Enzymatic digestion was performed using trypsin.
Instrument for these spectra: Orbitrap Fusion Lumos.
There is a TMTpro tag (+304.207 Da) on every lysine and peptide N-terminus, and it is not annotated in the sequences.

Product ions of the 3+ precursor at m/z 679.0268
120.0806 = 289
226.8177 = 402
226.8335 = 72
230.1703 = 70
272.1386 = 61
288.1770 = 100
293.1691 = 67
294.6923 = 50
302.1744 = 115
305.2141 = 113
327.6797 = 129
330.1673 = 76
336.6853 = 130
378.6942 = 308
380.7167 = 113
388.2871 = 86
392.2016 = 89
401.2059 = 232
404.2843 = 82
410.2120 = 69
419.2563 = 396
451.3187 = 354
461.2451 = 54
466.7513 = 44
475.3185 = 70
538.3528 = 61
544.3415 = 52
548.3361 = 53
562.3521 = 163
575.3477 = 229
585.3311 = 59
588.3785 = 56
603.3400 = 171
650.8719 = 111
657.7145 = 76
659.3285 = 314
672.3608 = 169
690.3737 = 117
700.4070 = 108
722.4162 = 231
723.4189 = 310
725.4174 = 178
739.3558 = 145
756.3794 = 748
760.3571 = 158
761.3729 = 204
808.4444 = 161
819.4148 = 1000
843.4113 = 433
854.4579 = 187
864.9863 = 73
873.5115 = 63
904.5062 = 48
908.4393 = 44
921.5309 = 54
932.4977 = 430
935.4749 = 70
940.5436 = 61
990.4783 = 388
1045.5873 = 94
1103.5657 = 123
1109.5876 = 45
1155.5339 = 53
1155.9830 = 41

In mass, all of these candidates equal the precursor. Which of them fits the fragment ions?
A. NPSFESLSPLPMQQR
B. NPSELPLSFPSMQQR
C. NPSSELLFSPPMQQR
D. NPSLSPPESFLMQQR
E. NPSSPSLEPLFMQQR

Candidate C.

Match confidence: very strong, 99%
Fragment ions: 659.3285: y5 | 330.1673: y5²⁺ | 756.3794: y6 | 378.6942: y6²⁺ | 843.4113: y7 | 990.4783: y8 | 1103.5657: y9 | 419.2563: b1 | 603.3400: b3 | 690.3737: b4 | 819.4148: b5 | 932.4977: b6 | 1045.5873: b7 | 739.3558: y6-NH3 | 585.3311: b3-H2O | 672.3608: b4-H2O | 575.3477: a3 | 904.5062: a6 | 120.0806: imm F | 305.2141: cleaved tag